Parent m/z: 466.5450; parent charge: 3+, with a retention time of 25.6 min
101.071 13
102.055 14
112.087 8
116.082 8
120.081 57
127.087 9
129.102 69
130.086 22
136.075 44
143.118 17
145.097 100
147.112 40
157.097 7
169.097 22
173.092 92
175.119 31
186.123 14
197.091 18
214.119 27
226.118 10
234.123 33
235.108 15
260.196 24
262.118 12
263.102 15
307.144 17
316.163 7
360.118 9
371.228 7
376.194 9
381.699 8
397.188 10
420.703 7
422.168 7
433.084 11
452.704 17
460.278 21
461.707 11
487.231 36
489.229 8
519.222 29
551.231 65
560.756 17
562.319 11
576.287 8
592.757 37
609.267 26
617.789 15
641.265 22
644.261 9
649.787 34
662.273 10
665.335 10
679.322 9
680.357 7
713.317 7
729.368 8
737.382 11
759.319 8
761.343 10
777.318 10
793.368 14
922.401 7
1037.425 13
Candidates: {"VNFDENKPM(+15.99)C(+57.02)K": 0.99}
Intensity explained: 47%; From protein: Thioredoxin domain-containing protein (AXG93_4448s1140, A0A176VCP7); Position in protein: 178-188; Species: Marchantia polymorpha; Precursor neutral mass: 1396.613 Da; Order taken from the database: P8-M9
Interpreted peaks: 102.055 imm. E, 120.081 imm. F, 129.102 y(1)-H2O, 130.086 y(1)-NH3, 147.112 y(1), 186.123 a(2), 197.091 b(2)-NH3, 214.119 b(2), 307.144 y(2), 397.188 y(6)^2+, 452.704 y(7)-H2O^2+, 461.707 y(7)^2+, 487.231 y(4)-CH4SO, 519.222 y(8)^2+, 551.231 y(4), 560.756 y(9)-CH4SO^2+, 592.757 y(9)^2+, 641.265 y(10)-NH3^2+, 649.787 y(10)^2+, 679.322 y(5), 729.368 y(6)-CH4SO, 793.368 y(6), 922.401 y(7), 1037.425 y(8)
Probable co-eluting peptide: TM(+15.99)REEGGYAEIK (3+), giving 260.196 y(2), 460.278 y(4), 680.357 y(6), 737.382 y(7), 777.318 b(7)

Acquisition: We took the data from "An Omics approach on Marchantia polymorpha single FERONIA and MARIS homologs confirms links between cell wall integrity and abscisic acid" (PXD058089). Taxon: Marchantia polymorpha. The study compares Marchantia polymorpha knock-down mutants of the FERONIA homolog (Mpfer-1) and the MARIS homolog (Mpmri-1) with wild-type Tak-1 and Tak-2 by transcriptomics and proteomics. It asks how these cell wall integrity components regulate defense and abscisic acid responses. Recorded for this sample: run type: fraction series; material: thallus with rhizoids; pooled conditions: Tak-1, Tak-2, Mpfer-1, Mpmri-1; extract: strong cation exchange fractionation; fraction: SCX fraction 7. Protein cleavage by trypsin. The fragmentation method was HCD, and the measurements were made on Q Exactive Plus.